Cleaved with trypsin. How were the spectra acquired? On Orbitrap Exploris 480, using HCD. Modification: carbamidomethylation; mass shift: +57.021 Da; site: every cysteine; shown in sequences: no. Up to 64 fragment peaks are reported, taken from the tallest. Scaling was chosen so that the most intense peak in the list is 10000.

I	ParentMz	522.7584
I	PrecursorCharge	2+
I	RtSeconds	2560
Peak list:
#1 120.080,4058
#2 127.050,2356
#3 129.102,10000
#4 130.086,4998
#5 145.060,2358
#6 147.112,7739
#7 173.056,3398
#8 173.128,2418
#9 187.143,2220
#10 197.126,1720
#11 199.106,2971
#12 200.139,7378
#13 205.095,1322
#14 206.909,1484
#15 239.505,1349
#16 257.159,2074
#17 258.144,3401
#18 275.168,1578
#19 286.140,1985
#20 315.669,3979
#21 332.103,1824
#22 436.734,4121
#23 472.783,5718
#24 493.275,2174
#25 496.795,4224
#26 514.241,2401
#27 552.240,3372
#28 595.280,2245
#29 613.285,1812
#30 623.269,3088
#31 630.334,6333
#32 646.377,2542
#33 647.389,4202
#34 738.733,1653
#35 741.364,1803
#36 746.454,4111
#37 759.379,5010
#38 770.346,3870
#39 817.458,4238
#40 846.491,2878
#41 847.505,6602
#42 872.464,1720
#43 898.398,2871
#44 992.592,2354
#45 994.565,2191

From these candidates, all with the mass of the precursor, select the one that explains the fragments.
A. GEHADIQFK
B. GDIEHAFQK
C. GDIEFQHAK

B
Matched b and y ions per candidate: 3 for A, 14 for B and 9 for C.

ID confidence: 0.99
Fragment matches: 120.080 [imm(F)] | 129.102 [y1-H2O+] | 130.086 [y1-NH3+] | 145.060 [a2+] | 147.112 [y1+] | 173.056 [b2+] | 257.159 [y2-H2O+] | 258.144 [a3+] | 275.168 [y2+] | 286.140 [b3+] | 315.669 [y5++] | 436.734 [y7++] | 493.275 [y4+] | 514.241 [p-NH3++] | 552.240 [b5+] | 595.280 [a6+] | 623.269 [b6+] | 630.334 [y5+] | 741.364 [y6-H2O+] | 759.379 [y6+] | 770.346 [b7+] | 872.464 [y7+] | 898.398 [b8+]